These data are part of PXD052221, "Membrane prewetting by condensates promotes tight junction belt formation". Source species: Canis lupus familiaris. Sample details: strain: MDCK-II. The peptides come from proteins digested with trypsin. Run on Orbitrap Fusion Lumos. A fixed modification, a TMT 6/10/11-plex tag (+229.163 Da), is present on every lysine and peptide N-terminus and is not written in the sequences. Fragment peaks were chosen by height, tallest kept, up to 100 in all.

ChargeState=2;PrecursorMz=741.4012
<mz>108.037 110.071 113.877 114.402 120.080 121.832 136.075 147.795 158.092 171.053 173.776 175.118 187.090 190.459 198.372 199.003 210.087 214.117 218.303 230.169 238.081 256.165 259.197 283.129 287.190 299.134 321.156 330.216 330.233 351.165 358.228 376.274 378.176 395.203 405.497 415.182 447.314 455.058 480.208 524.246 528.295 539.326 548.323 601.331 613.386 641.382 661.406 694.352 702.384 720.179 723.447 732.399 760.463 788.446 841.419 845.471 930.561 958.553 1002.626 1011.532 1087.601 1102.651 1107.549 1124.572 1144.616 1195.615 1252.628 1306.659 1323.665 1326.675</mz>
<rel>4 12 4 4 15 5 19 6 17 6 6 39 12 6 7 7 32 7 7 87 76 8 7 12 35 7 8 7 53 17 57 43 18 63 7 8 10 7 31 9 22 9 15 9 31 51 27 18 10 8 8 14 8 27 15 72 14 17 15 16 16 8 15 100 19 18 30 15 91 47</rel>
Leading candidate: GAP(ox)GIFGLEGYR
ID confidence: 0.90
Theoretical neutral mass: 1480.7877 Da | Mass error: +0.1 ppm | Bonds covered: 11 of 11 | Precursor neutral mass: 1480.788 Da | Order not shown by the fragments: none
Fragment annotation: [(175.118, "y1"), (395.203, "y3"), (524.246, "y4"), (694.352, "y6"), (841.419, "y7"), (1011.532, "y9"), (1124.572, "y10"), (1195.615, "y11"), (287.190, "b1"), (358.228, "b2"), (528.295, "b4"), (641.382, "b5"), (788.446, "b6"), (845.471, "b7"), (958.553, "b8"), (1087.601, "b9"), (1144.616, "b10"), (158.092, "y1-NH3"), (321.156, "y2-NH3"), (378.176, "y3-NH3"), (1107.549, "y10-NH3"), (259.197, "a1"), (330.233, "a2"), (613.386, "a5"), (930.561, "a8"), (732.399, "prec-H2O²⁺"), (601.331, "internal P(ox)GIFGL"), (120.080, "imm. F"), (136.075, "imm. Y"), (230.169, "tag ion")]